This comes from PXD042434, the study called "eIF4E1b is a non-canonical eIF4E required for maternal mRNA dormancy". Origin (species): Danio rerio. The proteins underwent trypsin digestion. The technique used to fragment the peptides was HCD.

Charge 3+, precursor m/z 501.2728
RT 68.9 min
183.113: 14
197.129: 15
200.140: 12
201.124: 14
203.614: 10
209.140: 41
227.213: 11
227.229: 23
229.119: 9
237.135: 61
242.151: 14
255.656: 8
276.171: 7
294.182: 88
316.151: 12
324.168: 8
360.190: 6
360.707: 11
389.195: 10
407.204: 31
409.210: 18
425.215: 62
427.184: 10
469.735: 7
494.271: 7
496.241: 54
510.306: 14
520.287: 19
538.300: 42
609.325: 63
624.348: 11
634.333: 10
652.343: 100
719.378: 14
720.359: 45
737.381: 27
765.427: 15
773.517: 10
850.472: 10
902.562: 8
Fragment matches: 183.113 -> int(LS-H2O), 201.124 -> int(LS), 209.140 -> a2, 237.135 -> b2, 242.151 -> int(IQ), 276.171 -> y2-H2O, 294.182 -> y2, 316.151 -> int(LSD), 324.168 -> b3, 360.190 -> y6-H2O++, 407.204 -> b4-H2O, 409.210 -> y3, 425.215 -> b4, 496.241 -> y4, 510.306 -> a5, 520.287 -> b5-H2O, 538.300 -> b5, 609.325 -> y5, 624.348 -> a6, 634.333 -> b6-H2O, 652.343 -> b6, 719.378 -> y6-H2O, 720.359 -> y6-NH3, 737.381 -> y6, 765.427 -> b7, 850.472 -> y7
Interpretation: HVSTLNIQLSDFK (99%)
Modifications: none | Matched intensity: 84% | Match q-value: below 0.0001 | From protein: Myosin-11a isoform X1 (myh11a, A0A8M9QFE6) | Protein positions: 1372-1384 | Species: Danio rerio